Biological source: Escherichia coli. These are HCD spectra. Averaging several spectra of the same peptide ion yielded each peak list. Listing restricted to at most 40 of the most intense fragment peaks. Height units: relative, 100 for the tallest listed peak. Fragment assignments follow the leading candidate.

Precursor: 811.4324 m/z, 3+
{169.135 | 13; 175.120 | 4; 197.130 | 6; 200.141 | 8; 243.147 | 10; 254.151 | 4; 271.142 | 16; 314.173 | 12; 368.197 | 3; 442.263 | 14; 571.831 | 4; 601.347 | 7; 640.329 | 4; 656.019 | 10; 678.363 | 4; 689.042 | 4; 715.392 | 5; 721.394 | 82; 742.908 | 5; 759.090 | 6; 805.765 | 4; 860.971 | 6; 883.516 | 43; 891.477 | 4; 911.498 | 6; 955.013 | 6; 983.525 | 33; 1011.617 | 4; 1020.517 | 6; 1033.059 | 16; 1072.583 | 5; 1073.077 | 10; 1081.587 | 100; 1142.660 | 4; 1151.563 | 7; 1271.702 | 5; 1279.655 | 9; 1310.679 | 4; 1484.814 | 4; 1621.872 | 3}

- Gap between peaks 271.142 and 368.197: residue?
  The separation is 97.055, consistent with proline (P) at residue mass 97.053.

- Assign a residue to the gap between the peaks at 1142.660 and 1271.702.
  The match is glutamate (E): gap 129.042, residue mass 129.043.

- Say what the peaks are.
    175.120 y1 +R
  601.347 y6
  883.516 y9 +PGK
  442.263 y9++
  1011.617 y10 +K
  1142.660 y11 +M
  571.831 y11++
  1271.702 y12 +E
  1484.814 y14 +NV
  742.908 y14++
  1621.872 y15 +H
  860.971 y16++ +V
  911.498 y17++ +T
  955.013 y18++ +S
  983.525 y19++ +G
  1033.059 y20++ +V
  689.042 y20+++
  1081.587 y21++ +P
  721.394 y21+++
  759.090 y22+++ +I
  271.142 b2 +(+43.01)-NI
  368.197 b3 +P
  1072.583 y21-H2O++
  1073.077 y21-NH3++
  243.147 a2
  805.765 precursor-NH3+++
  169.135 internal PV-CO
  197.130 internal PV
  254.151 internal PVG

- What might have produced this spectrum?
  {"(+43.01)-NIPVGSTVHNVEMKPGKGGQLAR": "very strong"}